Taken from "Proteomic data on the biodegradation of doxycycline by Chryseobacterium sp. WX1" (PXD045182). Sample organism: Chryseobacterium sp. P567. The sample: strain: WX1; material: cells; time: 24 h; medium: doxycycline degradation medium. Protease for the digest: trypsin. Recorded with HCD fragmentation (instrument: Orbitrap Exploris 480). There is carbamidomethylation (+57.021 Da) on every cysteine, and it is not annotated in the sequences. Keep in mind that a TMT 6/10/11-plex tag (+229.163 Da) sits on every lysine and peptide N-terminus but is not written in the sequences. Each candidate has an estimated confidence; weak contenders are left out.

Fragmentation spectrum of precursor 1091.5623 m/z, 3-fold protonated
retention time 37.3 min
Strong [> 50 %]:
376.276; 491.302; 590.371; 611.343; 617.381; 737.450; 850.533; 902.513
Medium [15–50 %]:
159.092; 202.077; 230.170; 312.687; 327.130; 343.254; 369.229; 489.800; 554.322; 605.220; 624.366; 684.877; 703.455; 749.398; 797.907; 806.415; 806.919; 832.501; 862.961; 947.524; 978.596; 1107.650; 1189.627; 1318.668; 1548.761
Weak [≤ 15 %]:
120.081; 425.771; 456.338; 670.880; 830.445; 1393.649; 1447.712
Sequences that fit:
- LGSHLIQENFENLTEENQDEIVDK (0.99)
Explained intensity: 75%; Cleavages seen: 20 of 23; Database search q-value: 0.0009; Cleavage: one end was not made by the enzyme; Residues the ladder does not order: G2-H4, N17-Q18
Fragment ions: 120.08: Imm-F, 230.17: intact tag, 312.69: b4^2+, 343.25: b1, 369.23: b5^2+, 376.28: y1, 425.77: b6^2+, 489.80: b7^2+, 491.30: y2, 554.32: b8^2+, 590.37: y3, 611.34: b9^2+, 624.37: b4, 684.88: b10^2+, 703.46: y4, 737.45: b5, 749.40: b11^2+, 797.91: b12-NH3^2+, 806.42: b12^2+, 806.92: b12^2+ iso1, 832.50: y5, 850.53: b6, 862.96: b13^2+, 947.52: y6, 978.60: b7, 1189.63: y8, 1318.67: y9, 1447.71: y10, 1548.76: y11